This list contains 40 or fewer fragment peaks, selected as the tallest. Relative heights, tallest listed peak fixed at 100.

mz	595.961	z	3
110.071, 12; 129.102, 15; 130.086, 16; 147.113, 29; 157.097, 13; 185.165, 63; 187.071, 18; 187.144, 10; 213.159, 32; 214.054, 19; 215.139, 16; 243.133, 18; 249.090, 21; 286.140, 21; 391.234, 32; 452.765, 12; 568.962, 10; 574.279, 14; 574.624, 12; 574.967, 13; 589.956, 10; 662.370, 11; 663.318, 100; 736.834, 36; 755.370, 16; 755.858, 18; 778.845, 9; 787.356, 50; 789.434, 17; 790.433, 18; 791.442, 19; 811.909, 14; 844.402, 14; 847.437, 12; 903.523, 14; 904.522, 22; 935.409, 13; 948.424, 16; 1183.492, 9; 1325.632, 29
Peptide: VLTM[Oxidation]PETC[Carbamidomethyl]RYQPFK
Chance of being right: 90%
Chemical formula: C79H124N20O23S2; Theoretical neutral mass: 1784.8590 Da; Matched intensity: 59%; Bonds covered: 6 of 13; Protein: 26S proteasome non-ATPase regulatory subunit 1 (PSMD1, Q99460); Protein's organism: Homo sapiens
Peak annotations:
y1-H2O 129.102
y1-NH3 130.086
y1 147.113
a2 185.165
int(LT-CO) 187.144
b2 213.159
int(LT) 215.139
int(TM[Oxidation]) 249.090
y3 391.234
parent-CH4SO(3+) 574.624
parent-H2O(3+) 589.956
y10(2+) 663.318
y11(2+) 736.834
y12-NH3(2+) 778.845
y12(2+) 787.356
b8 948.424
y10 1325.632

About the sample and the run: Origin (species): Homo sapiens. Digestion: trypsin. MS/MS fragmentation: HCD.